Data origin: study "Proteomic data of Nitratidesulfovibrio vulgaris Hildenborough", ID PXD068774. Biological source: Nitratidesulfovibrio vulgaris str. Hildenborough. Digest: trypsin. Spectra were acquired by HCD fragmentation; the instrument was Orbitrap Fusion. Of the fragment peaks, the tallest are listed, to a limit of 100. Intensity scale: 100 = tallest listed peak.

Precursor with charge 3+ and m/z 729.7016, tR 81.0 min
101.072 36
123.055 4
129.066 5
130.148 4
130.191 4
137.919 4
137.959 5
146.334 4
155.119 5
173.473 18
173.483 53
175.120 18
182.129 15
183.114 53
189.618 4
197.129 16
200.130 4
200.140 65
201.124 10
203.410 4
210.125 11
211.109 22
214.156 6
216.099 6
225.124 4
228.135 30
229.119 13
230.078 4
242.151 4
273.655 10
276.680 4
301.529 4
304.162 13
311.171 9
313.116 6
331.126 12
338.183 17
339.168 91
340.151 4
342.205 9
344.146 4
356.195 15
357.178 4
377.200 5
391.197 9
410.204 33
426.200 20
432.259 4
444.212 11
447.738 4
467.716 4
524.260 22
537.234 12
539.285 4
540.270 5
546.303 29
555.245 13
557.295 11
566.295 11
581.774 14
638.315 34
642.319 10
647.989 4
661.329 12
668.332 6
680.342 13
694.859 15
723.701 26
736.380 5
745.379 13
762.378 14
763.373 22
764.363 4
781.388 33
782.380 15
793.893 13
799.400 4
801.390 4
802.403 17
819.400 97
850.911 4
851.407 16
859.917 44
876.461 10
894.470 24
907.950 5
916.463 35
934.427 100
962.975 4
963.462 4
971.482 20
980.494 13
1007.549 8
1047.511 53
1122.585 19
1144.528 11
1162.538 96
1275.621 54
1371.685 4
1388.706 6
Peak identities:
101.072: a1
175.120: y1
200.140: a2
201.124: internal LD-CO
210.125: b2-H2O
211.109: b2-NH3
214.156: internal QL-CO
216.099: internal NT
228.135: b2
229.119: internal LD
230.078: internal DN
242.151: internal QL
273.655: y4++
304.162: y2
313.116: internal DNT-H2O
331.126: internal DNT
338.183: b3-H2O
339.168: b3-NH3
342.205: internal LLD
344.146: internal DLD
356.195: b3
357.178: internal QLD
410.204: y7++
432.259: y3
444.212: internal LDNT
467.716: y8++
524.260: y9++
546.303: y4
566.295: b5-H2O
581.774: y10++
638.315: y11++
661.329: y5
680.342: b6-H2O
694.859: y12++
723.701: precursor-H2O+++
736.380: y13-H2O++
745.379: y13++
762.378: y6
781.388: b7-H2O
793.893: y14-NH3++
799.400: b7
801.390: y7-H2O
802.403: y14++
819.400: y7
850.911: y15-H2O++
851.407: y15-NH3++
859.917: y15++
894.470: b8-H2O
907.950: y16-NH3++
916.463: y16++
934.427: y8
971.482: y17-H2O++
980.494: y17++
1007.549: b9-H2O
1047.511: y9
1122.585: b10-H2O
1144.528: y10-H2O
1162.538: y10
1275.621: y11
1371.685: y12-NH3
1388.706: y12
Call: QVQLDNTLLDLDGTDNKER, secure
Calculated mass: 2186.0815 Da
Mass error: +0.7 ppm
Intensity explained: 78%
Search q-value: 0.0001
Protein: Enolase (eno, Q72F92)
Location: 87-105
Taxon: Nitratidesulfovibrio vulgaris
Measured neutral mass: 2186.083 Da
Order not fixed by the main ion series: Q1-V2